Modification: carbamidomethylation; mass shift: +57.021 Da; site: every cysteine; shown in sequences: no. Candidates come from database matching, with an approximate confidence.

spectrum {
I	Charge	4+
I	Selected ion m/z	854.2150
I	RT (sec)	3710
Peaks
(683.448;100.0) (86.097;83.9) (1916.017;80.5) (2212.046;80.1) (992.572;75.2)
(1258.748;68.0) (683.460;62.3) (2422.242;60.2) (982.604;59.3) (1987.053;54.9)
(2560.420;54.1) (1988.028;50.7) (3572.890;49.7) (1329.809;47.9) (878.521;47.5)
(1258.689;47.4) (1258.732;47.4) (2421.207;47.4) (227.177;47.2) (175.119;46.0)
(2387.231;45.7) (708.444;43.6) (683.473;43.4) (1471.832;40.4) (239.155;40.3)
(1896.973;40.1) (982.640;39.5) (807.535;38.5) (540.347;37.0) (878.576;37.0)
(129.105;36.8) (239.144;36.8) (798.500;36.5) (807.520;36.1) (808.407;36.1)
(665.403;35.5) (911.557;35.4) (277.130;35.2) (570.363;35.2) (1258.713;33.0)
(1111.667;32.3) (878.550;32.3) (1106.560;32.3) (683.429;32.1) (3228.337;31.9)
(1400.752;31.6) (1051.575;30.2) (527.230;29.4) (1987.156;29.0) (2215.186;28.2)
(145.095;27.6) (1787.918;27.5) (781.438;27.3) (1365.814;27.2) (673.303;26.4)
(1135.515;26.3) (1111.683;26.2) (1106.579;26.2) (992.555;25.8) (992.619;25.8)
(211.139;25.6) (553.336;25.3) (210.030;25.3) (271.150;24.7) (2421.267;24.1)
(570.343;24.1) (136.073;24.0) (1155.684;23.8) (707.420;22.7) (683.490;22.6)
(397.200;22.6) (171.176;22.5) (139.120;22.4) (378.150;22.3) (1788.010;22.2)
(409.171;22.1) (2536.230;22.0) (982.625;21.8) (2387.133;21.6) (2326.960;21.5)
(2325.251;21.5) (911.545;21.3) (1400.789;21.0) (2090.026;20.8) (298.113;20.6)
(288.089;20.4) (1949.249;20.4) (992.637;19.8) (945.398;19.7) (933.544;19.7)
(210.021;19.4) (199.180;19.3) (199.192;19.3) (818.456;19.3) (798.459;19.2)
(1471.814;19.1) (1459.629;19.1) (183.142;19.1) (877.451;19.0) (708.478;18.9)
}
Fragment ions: 175.119 -> y1, 570.363 -> y5, 683.460 -> y6, 911.557 -> y8, 982.604 -> y9, 1111.667 -> y10, 1258.713 -> y11, 1400.789 -> y13, 1471.832 -> y14, 1896.973 -> y17, 1106.560 -> y20^2+, 2422.242 -> y22, 2536.230 -> y23, 227.177 -> b2, 540.347 -> b5, 708.444 -> b7, 807.520 -> b8, 878.550 -> b9, 992.572 -> b10, 553.336 -> y5-NH3, 199.180 -> a2, 86.097 -> immonium L/I, 136.073 -> immonium Y
Suggested sequence: ILAKNPAVANPLGEEFDYAAAFEALDLPAVKR
Confidence in the match: 90%
Mods: none | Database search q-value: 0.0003 | Taxon: Streptomyces globisporus | Precursor neutral mass: 3412.831 Da

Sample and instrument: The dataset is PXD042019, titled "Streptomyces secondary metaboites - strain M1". Organism(s): Streptomyces globisporus. The sample: strain: M1 (rhizosphere isolate); material: mycelium (intracellular proteins); time: 3 days; extract: tryptic/Lys-C peptides of TCA-precipitated protein. Digestion enzyme: trypsin. The spectra were recorded on TripleTOF 5600.